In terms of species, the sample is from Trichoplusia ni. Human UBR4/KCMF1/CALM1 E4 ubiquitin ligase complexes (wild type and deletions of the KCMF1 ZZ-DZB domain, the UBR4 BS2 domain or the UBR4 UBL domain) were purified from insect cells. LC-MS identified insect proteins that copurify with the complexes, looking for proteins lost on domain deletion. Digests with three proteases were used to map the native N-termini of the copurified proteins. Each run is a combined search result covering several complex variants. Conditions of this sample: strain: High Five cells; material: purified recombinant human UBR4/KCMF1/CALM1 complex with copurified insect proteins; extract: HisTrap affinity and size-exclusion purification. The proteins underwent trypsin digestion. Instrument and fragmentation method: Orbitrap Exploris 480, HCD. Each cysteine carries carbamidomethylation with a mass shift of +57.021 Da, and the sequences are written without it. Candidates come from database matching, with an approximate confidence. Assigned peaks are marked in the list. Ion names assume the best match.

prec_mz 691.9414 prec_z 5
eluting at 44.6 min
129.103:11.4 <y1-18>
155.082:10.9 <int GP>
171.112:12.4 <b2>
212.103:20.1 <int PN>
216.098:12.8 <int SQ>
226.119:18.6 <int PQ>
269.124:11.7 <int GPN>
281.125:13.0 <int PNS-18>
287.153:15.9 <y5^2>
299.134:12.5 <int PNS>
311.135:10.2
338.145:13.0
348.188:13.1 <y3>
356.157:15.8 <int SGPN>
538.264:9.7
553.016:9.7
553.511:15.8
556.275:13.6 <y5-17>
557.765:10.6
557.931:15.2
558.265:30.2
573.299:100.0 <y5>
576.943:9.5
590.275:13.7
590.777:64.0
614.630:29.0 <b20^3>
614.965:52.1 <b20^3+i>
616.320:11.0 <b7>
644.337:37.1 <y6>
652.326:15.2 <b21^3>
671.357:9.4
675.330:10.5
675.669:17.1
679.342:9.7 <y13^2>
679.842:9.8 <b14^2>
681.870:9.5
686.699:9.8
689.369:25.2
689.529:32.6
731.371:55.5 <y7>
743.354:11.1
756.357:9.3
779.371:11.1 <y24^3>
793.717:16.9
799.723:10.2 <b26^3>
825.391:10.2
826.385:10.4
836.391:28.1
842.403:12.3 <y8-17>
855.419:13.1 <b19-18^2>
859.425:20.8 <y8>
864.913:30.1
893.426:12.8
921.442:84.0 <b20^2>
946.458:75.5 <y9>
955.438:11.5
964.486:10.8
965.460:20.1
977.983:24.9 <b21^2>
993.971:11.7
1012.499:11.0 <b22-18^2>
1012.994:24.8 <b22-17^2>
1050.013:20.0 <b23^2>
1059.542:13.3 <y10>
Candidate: LGPGPGHPAAHQTHGGPSANLSGPNSLSQSAPQSNK
Probability correct: 0.90
Other candidates: n/a
Molecular formula: C145H227N49O50
Calculated mass: 3454.6726 Da
Mass error: -0.6 ppm
Explained intensity: 62%
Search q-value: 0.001
Source protein: WD repeat-containing protein 5 (LOC113494496, A0A7E5VKD8)
Protein's organism: Trichoplusia ni
Precursor neutral mass: 3454.671 Da
Cleavage: one end was not made by the enzyme
Order taken from the database: L1-G2, P3-H7, P8-Q12, T13-H14, G15-N20, S22-G23, P24-S26, P32-Q33, S34-K36